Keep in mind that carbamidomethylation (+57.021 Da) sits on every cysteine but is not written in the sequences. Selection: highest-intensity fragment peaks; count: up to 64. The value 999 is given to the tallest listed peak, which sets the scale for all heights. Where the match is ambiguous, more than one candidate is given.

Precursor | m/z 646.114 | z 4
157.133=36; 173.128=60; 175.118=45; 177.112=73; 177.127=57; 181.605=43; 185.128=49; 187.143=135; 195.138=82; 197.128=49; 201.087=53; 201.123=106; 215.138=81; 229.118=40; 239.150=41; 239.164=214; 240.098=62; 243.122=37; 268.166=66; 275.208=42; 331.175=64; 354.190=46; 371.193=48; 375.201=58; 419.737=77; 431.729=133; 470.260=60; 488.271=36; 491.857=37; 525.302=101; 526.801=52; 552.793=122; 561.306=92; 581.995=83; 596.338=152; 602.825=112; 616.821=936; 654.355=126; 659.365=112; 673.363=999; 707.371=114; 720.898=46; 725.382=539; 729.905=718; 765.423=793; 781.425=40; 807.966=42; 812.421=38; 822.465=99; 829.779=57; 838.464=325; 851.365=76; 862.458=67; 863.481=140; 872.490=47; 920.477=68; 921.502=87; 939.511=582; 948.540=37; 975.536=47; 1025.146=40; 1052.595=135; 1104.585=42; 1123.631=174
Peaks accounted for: y2 +KK = 275.208; y4 +SY = 525.302; y5 +A = 596.338; y7 +IE = 838.464; y7(2+) = 419.737; y8 +T = 939.511; y8(2+) = 470.260; y9 +I = 1052.595; y9(2+) = 526.801; y10 +A = 1123.631; b6 = 654.355; b8 +AH = 862.458; b8(2+) = 431.729; b9 +L = 975.536; b9(2+) = 488.271; b10 +E = 1104.585; b10(2+) = 552.793; b11(2+) +Q = 616.821; b12(2+) +I = 673.363; b13(2+) +L = 729.905; b14(2+) +A = 765.423; b16(2+) +IT = 872.490; b16(3+) = 581.995; y8-18 = 921.502; b13-18(2+) = 720.898; b16-18(2+) = 863.481; internal-LA-28 = 157.133; internal-SI-28 = 173.128; internal-LA = 185.128; internal-IT-28 = 187.143; internal-IT-18 = 197.128; internal-EA = 201.087; internal-SI = 201.123; internal-IT = 215.138; internal-LEQ = 371.193
Ranking:
  ARPSIEAHLEQILAITIEASYKK (0.99)
Mods: none
Matched intensity: 73%
Cleavages seen: 13 of 22
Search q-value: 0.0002
Neutral mass: 2580.427 Da
Residues whose order the peaks leave open: A1-E6, A7-H8, I17-E18, S20-Y21

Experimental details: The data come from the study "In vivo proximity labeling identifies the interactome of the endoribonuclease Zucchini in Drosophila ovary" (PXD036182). The sample was taken from Drosophila melanogaster. For digestion, trypsin was used. Note that the data were acquired on Orbitrap Eclipse with HCD fragmentation.